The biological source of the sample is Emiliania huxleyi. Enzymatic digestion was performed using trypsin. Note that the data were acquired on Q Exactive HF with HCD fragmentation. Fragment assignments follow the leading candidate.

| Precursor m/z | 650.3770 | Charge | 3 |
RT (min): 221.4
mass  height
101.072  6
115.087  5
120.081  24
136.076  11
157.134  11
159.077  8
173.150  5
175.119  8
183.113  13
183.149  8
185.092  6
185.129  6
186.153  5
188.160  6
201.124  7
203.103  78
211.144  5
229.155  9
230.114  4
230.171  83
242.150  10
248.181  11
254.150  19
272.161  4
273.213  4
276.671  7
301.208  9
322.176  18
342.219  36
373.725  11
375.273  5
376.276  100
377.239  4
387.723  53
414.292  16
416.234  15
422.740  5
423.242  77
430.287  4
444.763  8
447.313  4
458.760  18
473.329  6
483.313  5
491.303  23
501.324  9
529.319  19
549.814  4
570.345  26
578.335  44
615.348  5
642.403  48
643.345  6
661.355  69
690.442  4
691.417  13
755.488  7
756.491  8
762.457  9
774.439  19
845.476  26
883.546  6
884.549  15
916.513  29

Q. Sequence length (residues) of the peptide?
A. It contains 15 residues.

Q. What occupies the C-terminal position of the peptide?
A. K, that is, lysine.

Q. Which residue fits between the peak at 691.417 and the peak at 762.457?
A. The difference is 71.040, which corresponds to alanine (A), residue mass 71.037.

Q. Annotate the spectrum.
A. [(376.276, "y1+ +K[+229.1629]"), (491.303, "y2+ +D"), (578.335, "y3+ +S"), (691.417, "y4+ +L"), (762.457, "y5+ +A"), (301.208, "b1+ +[+229.1629]-A"), (414.292, "b2+ +I"), (501.324, "b3+ +S"), (661.355, "b4+ +C[+57.0215]"), (774.439, "b5+ +I"), (845.476, "b6+ +A"), (916.513, "b7+ +A"), (483.313, "b3-H2O+"), (643.345, "b4-H2O+"), (273.213, "a1+"), (473.329, "a3+"), (230.114, "int(SAA)"), (254.150, "int(ALS-H2O)"), (272.161, "int(ALS)"), (230.171, "cleaved tag")]

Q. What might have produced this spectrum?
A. [+229.1629]-AISC[+57.0215]IAALSAALSDK[+229.1629], 99%

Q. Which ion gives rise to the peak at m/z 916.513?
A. It is b7+ at m/z 916.513: the first 7 residues (AISCIAA), charge 1+.